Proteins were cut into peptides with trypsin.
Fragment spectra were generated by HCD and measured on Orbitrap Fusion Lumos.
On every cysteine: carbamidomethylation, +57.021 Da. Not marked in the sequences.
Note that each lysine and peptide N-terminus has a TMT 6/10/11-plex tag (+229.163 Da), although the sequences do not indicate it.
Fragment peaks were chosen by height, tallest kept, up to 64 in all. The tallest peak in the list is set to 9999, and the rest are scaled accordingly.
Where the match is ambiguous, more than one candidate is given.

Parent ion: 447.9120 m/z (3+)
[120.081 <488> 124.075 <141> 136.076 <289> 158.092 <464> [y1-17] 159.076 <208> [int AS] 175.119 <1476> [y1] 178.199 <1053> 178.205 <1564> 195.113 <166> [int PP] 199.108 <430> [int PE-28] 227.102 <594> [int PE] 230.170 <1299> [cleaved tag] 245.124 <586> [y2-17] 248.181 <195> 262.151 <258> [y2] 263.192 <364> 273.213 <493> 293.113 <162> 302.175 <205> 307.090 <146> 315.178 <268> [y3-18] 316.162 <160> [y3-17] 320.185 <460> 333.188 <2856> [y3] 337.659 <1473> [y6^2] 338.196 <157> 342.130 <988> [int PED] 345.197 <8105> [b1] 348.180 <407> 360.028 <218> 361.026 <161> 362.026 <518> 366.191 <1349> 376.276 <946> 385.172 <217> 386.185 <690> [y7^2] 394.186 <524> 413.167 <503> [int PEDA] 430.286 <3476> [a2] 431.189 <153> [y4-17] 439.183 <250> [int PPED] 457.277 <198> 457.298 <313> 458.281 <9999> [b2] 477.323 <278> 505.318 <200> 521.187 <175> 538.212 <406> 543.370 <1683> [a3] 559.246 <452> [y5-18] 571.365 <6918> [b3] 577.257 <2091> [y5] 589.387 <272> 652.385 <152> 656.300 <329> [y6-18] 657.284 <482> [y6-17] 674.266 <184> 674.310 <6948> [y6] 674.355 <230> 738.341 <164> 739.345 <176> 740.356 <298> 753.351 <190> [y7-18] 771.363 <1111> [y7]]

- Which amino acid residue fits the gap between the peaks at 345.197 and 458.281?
  The match is leucine or isoleucine (L/I): gap 113.084, residue mass 113.084.

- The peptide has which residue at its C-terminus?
  R, that is, arginine.

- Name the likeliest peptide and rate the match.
  DLLPPEDASR [near certain]